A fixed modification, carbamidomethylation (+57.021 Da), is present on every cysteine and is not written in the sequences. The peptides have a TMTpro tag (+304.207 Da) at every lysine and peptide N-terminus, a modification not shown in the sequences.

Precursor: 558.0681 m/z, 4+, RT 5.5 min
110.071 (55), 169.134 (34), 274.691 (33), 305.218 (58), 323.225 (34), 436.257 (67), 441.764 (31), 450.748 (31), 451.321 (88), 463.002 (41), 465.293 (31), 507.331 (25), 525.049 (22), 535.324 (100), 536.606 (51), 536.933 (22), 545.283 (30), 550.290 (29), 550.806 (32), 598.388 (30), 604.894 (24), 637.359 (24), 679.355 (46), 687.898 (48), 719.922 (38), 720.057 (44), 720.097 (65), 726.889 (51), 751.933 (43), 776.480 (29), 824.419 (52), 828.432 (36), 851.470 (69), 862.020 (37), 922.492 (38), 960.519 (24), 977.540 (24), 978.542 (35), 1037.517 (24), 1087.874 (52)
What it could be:
1) MVPNDCKPDLK, very high, 99%
Chemical formula: C79[13C]21H168N18[15N]6O27S2; Calculated monoisotopic mass: 2228.2479 Da; Mass error: -2.1 ppm; Protein match: N-chimaerin (CHN1, P15882); Taxon: Homo sapiens; Neutral mass: 2228.243 Da
Identified fragments: b(1) 436.257; y(1) 451.321; a(2) 507.331; b(2) 535.324; y(5)^2 604.894; y(4) 776.480; b(9)-H2O^2 824.419

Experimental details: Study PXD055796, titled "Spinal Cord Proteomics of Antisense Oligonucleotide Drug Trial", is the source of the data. The biological source of the sample is Homo sapiens. Recorded for this sample: run type: fraction series; material: spinal cord tissue; extract: high-pH reversed-phase peptide fraction; fraction: 05. Digestion was done with trypsin. Setup: Orbitrap Astral, HCD.